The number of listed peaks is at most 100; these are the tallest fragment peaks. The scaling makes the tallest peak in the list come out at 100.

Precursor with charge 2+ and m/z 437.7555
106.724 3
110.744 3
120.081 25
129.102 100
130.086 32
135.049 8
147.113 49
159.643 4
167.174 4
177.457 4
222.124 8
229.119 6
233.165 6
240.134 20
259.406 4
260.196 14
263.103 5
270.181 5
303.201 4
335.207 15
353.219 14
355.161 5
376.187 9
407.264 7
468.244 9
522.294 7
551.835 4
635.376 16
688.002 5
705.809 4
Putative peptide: (pyro)-QKLDFLK, 99%
Chemical formula: C42H67N9O11
Calculated monoisotopic mass: 873.4960 Da
Explained intensity: 84%
Protein: Transmembrane 9 superfamily member 2 (Tm9sf2, P58021)
Taxon: Mus musculus
Observed mass: 873.496 Da
Order taken from the database: Q1-K2
Annotated peaks: 120.081 imm F; 129.102 y1-H2O; 130.086 y1-NH3; 147.113 y1; 222.124 b2-H2O; 229.119 int. LD; 240.134 b2; 260.196 y2; 263.103 int. DF; 335.207 b3-H2O; 353.219 b3; 376.187 int. LDF; 407.264 y3; 468.244 b4; 522.294 y4; 635.376 y5

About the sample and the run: organism=Mus musculus. Enzymatic digestion was performed using trypsin. The method of fragmentation was HCD.